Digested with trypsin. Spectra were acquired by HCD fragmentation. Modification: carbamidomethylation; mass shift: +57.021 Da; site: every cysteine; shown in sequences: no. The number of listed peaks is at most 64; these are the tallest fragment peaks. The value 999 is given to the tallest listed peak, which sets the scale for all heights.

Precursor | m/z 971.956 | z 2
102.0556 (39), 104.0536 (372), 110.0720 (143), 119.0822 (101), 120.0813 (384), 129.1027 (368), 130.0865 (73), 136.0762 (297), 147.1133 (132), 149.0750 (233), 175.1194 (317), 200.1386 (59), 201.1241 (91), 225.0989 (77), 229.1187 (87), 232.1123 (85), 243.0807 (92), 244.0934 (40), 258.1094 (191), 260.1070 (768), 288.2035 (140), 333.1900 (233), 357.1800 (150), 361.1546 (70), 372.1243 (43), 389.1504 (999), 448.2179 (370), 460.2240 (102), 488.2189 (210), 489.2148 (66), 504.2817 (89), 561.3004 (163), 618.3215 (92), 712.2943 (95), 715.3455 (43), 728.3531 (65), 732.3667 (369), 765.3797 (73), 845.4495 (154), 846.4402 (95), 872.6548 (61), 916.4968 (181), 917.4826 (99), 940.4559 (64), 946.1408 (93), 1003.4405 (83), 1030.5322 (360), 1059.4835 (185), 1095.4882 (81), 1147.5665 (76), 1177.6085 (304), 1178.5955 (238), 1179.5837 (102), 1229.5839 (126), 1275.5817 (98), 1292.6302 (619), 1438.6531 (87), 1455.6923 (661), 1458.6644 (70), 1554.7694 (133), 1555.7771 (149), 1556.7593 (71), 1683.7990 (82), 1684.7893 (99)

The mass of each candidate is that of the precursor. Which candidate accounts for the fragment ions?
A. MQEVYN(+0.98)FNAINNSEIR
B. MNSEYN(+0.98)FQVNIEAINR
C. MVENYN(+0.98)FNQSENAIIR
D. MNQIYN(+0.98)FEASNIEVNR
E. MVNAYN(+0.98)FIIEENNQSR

Choice A (MQEVYN(+0.98)FNAINNSEIR). Looking at matched b and y ions, we get 17 for A, 1 for B, 2 for C, 2 for D and 1 for E.

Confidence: 98%
Identified fragments:
102.0556 E immonium
104.0536 M immonium
120.0813 F immonium
136.0762 Y immonium
175.1194 y(1)+
201.1241 internal EV-CO
229.1187 internal EV
232.1123 a(2)+
243.0807 b(2)-NH3+
258.1094 internal QE
260.1070 b(2)+
288.2035 y(2)+
357.1800 internal QEV
361.1546 a(3)+
372.1243 b(3)-NH3+
389.1504 b(3)+
460.2240 a(4)+
488.2189 b(4)+
504.2817 y(4)+
618.3215 y(5)+
715.3455 y(6)-NH3+
728.3531 y(12)++
732.3667 y(6)+
845.4495 y(7)+
916.4968 y(8)+
1030.5322 y(9)+
1177.6085 y(10)+
1292.6302 y(11)+
1438.6531 y(12)-NH3+
1455.6923 y(12)+
1554.7694 y(13)+
1555.7771 y(13)+ M+1
1683.7990 y(14)+
1684.7893 y(14)+ M+1